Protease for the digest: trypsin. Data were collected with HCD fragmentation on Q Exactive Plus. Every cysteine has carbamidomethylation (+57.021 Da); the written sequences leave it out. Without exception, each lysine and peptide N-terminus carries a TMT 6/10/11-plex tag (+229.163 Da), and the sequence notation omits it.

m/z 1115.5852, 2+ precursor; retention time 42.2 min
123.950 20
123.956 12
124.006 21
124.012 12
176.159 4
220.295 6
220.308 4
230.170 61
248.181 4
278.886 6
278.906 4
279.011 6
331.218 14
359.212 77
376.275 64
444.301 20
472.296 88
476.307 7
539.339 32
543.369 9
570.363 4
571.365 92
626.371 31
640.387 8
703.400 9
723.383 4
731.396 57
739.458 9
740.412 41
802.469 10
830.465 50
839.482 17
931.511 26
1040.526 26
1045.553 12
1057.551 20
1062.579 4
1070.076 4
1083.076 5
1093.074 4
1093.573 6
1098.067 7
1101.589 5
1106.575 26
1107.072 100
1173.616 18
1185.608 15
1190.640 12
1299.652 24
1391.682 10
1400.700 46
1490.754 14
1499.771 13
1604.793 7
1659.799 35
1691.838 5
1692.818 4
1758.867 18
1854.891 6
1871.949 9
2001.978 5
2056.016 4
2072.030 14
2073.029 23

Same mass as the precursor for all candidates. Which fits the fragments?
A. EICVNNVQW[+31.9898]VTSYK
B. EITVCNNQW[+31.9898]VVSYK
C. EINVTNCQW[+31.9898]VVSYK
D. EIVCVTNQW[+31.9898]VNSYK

EIVCVTNQW[+31.9898]VNSYK, choice D.

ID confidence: 0.90
Assignments:
ion	m/z
cleaved tag	230.170
a1	331.218
b1	359.212
y1	376.275
a2	444.301
b2	472.296
y2	539.339
a3	543.369
b3	571.365
y3	626.371
a4	703.400
y4-NH3	723.383
b4	731.396
y4	740.412
a5	802.469
b5	830.465
y5	839.482
b6	931.511
y6-NH3	1040.526
b7	1045.553
y6	1057.551
precursor-H2O++	1106.575
precursor-NH3++	1107.072
b8	1173.616
y7	1185.608
y8	1299.652
b9	1391.682
y9	1400.700
b10	1490.754
y10	1499.771
b11	1604.793
y11	1659.799
b12	1691.838
y12	1758.867
b13	1854.891
y13	1871.949